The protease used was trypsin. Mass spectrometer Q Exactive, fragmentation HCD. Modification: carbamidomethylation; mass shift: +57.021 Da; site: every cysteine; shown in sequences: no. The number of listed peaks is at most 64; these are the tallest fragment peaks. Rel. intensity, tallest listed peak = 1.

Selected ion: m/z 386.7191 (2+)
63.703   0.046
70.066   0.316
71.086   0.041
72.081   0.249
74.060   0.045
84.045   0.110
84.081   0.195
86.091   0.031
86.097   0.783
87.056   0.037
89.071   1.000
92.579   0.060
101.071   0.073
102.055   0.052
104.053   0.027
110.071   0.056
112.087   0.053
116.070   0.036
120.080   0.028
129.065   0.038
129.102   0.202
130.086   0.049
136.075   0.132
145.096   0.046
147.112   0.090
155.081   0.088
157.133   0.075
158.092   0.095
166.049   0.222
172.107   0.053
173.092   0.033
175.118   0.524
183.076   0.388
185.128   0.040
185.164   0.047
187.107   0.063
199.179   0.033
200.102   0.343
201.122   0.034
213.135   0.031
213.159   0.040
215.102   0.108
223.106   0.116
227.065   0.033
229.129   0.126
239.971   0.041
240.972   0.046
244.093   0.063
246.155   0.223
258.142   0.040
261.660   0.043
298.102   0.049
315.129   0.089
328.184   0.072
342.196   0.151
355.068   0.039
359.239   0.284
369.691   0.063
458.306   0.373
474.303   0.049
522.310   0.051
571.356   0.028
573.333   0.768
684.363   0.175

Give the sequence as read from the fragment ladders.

Precursor m/z 386.7191, charge 2+, neutral mass 771.424 Da.

The y series goes from the C-terminus, and its starting value is water plus a proton (19.018):
y1 175.118: +156.100 = R
y2 246.155: +71.037 = A
y3 359.239: +113.084 = L/I
y4 458.306: +99.067 = V
y5 573.333: +115.027 = D
Whole peptide (MH+) minus the last y ion: 199.10 = possibly A + Q (order not shown)

Take a proton (1.007) as the start and read the b series from the N-terminus:
b2 200.102: +199.095 = possibly A + Q (order not shown)
b3 315.129: +115.027 = D

From these steps alone: <gap 199.095>DVLAR. L = Leu or Ile.

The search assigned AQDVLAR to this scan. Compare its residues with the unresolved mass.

199.095: AQ, 199.096 by calculation
The peptide's calculated mass is 771.424 Da.

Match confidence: 0.99
Identified fragments:
y1: 175.12
y2: 246.16
y3: 359.24
y4: 458.31
y5: 573.33
b2: 200.10
b3: 315.13
y1-17: 158.09
y2-17: 229.13
y6-17: 684.36
y6-18(2+): 342.20
b2-17: 183.08
b3-17: 298.10
a2: 172.11
int(LA-28): 157.13
int(LA): 185.13
int(VL-28): 185.16
int(DV-28): 187.11
int(VL): 213.16
int(DV): 215.10
int(QD): 244.09
int(DVL): 328.18
imm V: 72.08
imm Q-17: 84.05
imm L/I: 86.10
imm Q: 101.07
imm R-17: 112.09